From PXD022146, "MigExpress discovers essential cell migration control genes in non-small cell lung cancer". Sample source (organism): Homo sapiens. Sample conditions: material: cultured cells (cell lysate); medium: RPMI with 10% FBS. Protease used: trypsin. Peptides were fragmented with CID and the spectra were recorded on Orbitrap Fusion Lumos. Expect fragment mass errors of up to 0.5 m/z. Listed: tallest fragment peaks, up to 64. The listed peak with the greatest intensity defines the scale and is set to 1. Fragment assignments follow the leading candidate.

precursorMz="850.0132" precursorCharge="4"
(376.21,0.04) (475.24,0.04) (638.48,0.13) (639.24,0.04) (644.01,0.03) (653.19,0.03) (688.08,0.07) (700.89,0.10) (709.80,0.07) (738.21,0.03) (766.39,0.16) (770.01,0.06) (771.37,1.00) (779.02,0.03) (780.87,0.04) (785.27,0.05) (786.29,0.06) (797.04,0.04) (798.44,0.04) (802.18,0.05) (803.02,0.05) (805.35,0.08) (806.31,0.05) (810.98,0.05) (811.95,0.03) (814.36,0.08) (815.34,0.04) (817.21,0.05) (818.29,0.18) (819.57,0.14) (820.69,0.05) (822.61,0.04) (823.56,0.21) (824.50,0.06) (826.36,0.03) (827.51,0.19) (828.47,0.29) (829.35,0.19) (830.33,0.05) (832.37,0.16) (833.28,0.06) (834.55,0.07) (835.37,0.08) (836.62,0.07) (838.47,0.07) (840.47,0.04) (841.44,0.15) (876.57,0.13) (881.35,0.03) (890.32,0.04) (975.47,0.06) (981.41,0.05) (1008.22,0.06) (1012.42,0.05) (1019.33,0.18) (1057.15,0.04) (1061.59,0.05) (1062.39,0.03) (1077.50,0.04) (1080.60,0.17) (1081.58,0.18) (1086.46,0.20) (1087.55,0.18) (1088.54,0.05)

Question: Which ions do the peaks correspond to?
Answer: y1 = 376.21 | y2 = 475.24 | b7^2 = 638.48 | b14^3 = 771.37 | y11^2 = 823.56 | b11^2 = 876.57 | y21^3 = 1019.33 | y15^2 = 1061.59 | y8 = 1086.46

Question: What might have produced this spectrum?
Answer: [TMT6plex]-LLSFLK[TMT6plex]DVYVDSK[TMT6plex]DPVSSLQVK[TMT6plex] - very high